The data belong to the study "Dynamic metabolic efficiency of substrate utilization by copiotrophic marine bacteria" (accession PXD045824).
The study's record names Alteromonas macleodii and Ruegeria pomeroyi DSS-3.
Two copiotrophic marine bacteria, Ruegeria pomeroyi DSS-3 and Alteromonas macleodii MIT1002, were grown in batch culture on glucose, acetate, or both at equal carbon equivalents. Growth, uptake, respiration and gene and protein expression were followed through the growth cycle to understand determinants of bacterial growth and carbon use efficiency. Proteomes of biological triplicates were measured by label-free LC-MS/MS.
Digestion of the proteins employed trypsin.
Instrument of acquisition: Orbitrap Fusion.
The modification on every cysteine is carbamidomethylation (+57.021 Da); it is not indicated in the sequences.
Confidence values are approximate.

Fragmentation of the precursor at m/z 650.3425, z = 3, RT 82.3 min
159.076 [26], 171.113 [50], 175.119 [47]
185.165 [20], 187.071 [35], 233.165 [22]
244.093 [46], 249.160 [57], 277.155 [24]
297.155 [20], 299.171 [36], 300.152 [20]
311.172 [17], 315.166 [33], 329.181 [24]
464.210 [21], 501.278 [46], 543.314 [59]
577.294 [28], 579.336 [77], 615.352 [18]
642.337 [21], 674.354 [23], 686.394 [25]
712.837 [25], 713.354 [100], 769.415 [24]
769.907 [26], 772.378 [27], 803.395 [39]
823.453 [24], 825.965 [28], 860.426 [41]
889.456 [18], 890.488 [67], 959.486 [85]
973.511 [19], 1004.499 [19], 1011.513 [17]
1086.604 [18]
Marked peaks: y1+ +R = 175.119 | y5+ = 579.336 | y8+ +FYD = 1004.499 | y12++ = 712.837 | b2+ +VA = 171.113 | b3+ +Q = 299.171
Assignment: VAQIIGPEHFYDPVHAR (prob. 0.90)
PTMs: none | Chemical formula: C90H133N25O24 | Monoisotopic mass: 1947.9955 Da | Bond coverage: 6 of 16 | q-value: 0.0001 | Protein: Replicative DNA helicase (dnaB, Q5LQ41) | Position in protein: 44-60 | Neutral mass: 1948.006 Da | Order taken from the database: V1-A2, G6-H9, F10-D12, P13-A16
Further peaks fit a co-eluting peptide: GEGVGVEMPELGK/2 at m/z 651.32, with b2+ = 187.071 | b3+ = 244.093 | y5+ = 543.314 | y6+ = 674.354 | y7+ = 803.395 | y9+ = 959.486